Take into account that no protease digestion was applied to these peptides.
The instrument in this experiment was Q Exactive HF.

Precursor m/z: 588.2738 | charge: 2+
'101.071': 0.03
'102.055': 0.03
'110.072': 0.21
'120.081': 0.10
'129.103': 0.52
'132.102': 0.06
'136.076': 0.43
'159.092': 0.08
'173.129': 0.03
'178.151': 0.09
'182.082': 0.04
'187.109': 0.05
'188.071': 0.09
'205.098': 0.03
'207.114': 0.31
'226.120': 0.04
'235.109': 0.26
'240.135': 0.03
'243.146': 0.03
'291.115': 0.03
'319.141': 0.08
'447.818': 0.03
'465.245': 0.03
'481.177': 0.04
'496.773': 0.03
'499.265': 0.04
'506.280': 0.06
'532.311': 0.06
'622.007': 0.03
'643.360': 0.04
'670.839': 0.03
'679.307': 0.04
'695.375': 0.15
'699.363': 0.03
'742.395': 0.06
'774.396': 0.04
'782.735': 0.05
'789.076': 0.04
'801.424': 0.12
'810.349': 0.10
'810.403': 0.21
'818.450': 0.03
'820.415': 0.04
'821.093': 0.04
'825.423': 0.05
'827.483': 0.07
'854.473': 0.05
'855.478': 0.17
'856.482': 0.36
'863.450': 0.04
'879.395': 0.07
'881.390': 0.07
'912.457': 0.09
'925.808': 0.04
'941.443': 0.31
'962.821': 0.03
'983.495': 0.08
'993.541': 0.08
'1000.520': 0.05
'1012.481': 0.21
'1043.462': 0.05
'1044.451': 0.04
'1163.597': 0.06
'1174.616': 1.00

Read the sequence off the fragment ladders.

Converting the precursor at m/z 588.2738 (2+) to neutral mass gives 1174.533 Da.

y ladder, read from the C-terminal end, beginning with water plus a proton (19.018):
y1 132.102: +113.084 = L/I
y(n) 532.311: +400.209 = an unassigned stretch
y(n) 695.375: +163.064 = Y
y(n) 810.403: +115.028 = D
y(n) 941.443: +131.040 = M
y(n) 1012.481: +71.038 = A
Between the last y ion and the whole peptide (MH+): 163.06 = Y

b ladder from the N-terminus, baseline proton = 1.007:
b2 235.109: +234.102 = tentatively A + Y, or F + S, or H + P, order unknown
b4 481.177: +246.068 = tentatively D + M, order unknown
b(n) 1044.451: +563.274 = an unassigned stretch
Difference between MH+ less water and the last b ion: 113.08 = L/I

Reading, N- to C-terminus: YAMDY<400.209>L (unresolved stretches are given as masses). L is written for L/I.

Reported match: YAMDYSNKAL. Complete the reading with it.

400.209: SNKA, 400.207 by calculation
Calculated mass 1174.533 Da; observed 1174.533 Da.

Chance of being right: 99%
Marked peaks: [(132.102, "y(1)+"), (136.076, "immonium Y"), (207.114, "a(2)+"), (235.109, "b(2)+"), (481.177, "b(4)+"), (532.311, "y(5)+"), (695.375, "y(6)+"), (810.403, "y(7)+"), (941.443, "y(8)+"), (1012.481, "y(9)+"), (1044.451, "b(9)+")]